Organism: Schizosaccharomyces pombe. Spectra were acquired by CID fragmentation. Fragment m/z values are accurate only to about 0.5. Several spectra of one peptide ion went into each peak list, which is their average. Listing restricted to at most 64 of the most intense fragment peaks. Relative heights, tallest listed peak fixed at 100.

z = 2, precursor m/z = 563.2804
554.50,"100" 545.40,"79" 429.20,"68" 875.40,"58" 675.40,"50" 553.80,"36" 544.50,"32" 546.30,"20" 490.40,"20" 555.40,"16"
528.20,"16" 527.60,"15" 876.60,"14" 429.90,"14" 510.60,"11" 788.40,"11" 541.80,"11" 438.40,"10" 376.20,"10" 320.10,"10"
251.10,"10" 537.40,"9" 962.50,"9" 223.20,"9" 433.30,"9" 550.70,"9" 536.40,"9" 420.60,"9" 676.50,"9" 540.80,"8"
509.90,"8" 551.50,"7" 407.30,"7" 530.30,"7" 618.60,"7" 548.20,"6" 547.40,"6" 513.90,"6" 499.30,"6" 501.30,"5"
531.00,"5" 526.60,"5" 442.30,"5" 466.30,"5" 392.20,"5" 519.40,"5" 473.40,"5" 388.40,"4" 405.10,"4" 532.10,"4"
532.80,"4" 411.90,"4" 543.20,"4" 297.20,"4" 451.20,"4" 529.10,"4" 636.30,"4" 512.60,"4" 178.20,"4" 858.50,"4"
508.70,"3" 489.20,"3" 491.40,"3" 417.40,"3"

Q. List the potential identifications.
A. YSSLNANTQK
Confidence: 0.99

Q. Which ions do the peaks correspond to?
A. 376.20 -> y_3 | 490.40 -> y_4 | 675.40 -> y_6 | 788.40 -> y_7 | 875.40 -> y_8 | 438.40 -> y_8++ | 962.50 -> y_9 | 251.10 -> b_2 | 451.20 -> b_4 | 636.30 -> b_6 | 543.20 -> y_5-H2O | 858.50 -> y_8-NH3 | 429.20 -> y_8-H2O++ | 320.10 -> b_3-H2O | 433.30 -> b_4-H2O | 548.20 -> b_5-NH3 | 223.20 -> a_2 | 554.50 -> prec-H2O++ | 491.40 -> y_4 M+1 | 676.50 -> y_6 M+1 | 876.60 -> y_8 M+1

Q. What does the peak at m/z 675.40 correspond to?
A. The signal at m/z 675.40 is annotated y_6: the last 6 residues (NANTQK), charge 1+.

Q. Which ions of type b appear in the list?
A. b2, b4 and b6.